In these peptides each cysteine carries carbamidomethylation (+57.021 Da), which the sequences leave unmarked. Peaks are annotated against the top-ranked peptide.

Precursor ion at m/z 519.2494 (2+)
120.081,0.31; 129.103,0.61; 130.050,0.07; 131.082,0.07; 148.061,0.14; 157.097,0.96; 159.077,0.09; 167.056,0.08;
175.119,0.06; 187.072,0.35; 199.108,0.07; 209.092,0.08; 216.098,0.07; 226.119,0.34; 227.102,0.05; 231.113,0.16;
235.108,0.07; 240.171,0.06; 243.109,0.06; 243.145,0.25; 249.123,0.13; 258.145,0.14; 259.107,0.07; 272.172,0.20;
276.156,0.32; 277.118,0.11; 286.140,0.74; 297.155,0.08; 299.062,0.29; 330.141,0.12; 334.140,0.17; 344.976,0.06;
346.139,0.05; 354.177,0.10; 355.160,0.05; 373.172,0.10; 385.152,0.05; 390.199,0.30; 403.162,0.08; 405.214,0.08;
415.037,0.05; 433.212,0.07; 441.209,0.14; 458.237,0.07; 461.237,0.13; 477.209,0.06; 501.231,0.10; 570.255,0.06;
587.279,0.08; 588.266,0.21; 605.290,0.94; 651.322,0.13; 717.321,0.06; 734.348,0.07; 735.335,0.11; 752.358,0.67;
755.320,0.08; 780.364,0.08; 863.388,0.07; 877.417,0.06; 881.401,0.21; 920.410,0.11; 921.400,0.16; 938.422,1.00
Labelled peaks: y1 at 148.061 | y2 at 276.156 | y3 at 390.199 | y4 at 461.237 | y6 at 605.290 | y7 at 752.358 | y8 at 881.401 | y9 at 938.422 | b2 at 157.097 | b3 at 286.140 | b4 at 433.212 | y1-H2O at 130.050 | y3-NH3 at 373.172 | y5-NH3 at 501.231 | y6-H2O at 587.279 | y6-NH3 at 588.266 | y7-H2O at 734.348 | y7-NH3 at 735.335 | y8-H2O at 863.388 | y9-H2O at 920.410 | y9-NH3 at 921.400 | a2 at 129.103 | a3 at 258.145 | a4 at 405.214 | int(GE-CO) at 159.077 | int(GE) at 187.072 | int(SGA) at 216.098 | int(FS) at 235.108 | int(GAN) at 243.109 | int(NK) at 243.145 | int(EF-CO) at 249.123 | int(EF-H2O) at 259.107 | int(EF) at 277.118 | int(SGAN) at 330.141 | int(GEF) at 334.140 | F immonium at 120.081
Peptide call: VGEFSGANKE
Reliability: 99%
Next best: n/a
Mods: none
Theoretical neutral mass: 1036.4825 Da
Mass error: +1.6 ppm
Cleavages seen: 8 of 9
From protein: Thioredoxin (TXN, P10599)
Location: 86-95
Observed mass: 1036.484 Da
Order taken from the database: S5-G6

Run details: This one is from Homo sapiens. Experimental condition: strain: HEK293T; material: cells; method: Q Exactive, data-dependent MS/MS. Fragmented by HCD.